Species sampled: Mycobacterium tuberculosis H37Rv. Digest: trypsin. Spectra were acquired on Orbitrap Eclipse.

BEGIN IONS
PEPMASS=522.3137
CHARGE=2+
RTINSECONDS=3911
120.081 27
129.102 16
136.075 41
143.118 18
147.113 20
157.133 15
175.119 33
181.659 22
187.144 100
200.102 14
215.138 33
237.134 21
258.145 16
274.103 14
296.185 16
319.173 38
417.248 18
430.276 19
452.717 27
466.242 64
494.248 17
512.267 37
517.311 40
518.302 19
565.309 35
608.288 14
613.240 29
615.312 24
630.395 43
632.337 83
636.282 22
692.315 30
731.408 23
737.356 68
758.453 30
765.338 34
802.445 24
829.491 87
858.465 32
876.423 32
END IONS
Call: TLAQLAVATR
Match confidence: near certain
Modifications: none; Molecular formula: C45H82N14O14; Precursor error: -0.6 ppm; Bonds covered: 5 of 9; Protein: Probable cation-transporting ATPase I (ctpI, P9WPS5); Protein positions: 759-768; Measured neutral mass: 1042.613 Da; Order not fixed by the main ion series: T1-L2, A6-T9
Fragment annotation:
y1	175.12
a2	187.14
b2	215.14
y5	517.31
y6	630.40
y7	758.45
y8	829.49
Likely interfering peptide: VHSEC[Carbamidomethyl]LTGDVFGSR (3+, m/z 521.91): b2 237.13, y3 319.17, y4 466.24, y5 565.31, b5 613.24, y7 737.36